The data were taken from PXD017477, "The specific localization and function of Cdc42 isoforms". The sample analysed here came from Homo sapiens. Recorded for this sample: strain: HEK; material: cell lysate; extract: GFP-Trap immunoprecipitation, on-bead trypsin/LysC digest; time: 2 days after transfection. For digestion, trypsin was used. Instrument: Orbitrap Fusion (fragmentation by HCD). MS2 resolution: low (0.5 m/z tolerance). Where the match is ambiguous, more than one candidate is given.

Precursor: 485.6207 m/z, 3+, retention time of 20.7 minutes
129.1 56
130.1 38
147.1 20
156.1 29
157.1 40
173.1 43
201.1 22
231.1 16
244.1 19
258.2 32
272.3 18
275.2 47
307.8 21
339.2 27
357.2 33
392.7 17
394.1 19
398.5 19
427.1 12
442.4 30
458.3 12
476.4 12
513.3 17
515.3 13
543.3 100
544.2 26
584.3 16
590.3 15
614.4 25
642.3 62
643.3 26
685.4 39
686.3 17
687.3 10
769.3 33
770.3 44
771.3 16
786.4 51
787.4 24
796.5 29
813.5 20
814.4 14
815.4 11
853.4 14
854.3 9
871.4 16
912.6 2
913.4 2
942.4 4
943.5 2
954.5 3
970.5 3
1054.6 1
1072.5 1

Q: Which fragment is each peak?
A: y(1) +K at 147.1; y(2) +K at 275.2; y(5) +VPL at 584.3; y(6) +T at 685.4; y(7) +Q at 813.5; y(8) +V at 912.6; y(10) 2+ +EW at 614.4; b(3) +RAE at 357.2; b(4) +W at 543.3; b(4) 2+ at 272.3; b(5) +V at 642.3; b(6) +Q at 770.3; b(7) +T at 871.4; b(8) +V at 970.5; y(7)-NH3 at 796.5; b(3)-H2O at 339.2; b(7)-H2O at 853.4; a(4) at 515.3; a(8) at 942.4; a(1) or y(1)-H2O at 129.1; b(4) iso1 at 544.2; b(5) iso1 at 643.3; y(6) iso1 at 686.3; b(6) iso1 at 771.3; b(7)-H2O iso1 at 854.3

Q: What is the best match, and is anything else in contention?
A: RAEWVQTVPLKK
Certainty: firm, 99%

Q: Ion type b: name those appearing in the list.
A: b3, b4, b5, b6, b7 and b8.

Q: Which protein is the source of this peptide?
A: Serine/threonine-protein kinase MRCK gamma (CDC42BPG, Q6DT37), residues 1344 to 1355.

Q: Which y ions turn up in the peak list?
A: y1, y2, y5, y6, y7, y8 and y10.

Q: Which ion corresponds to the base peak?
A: The peak at m/z 543.3 is b(4): the first 4 residues (RAEW), charge 1+.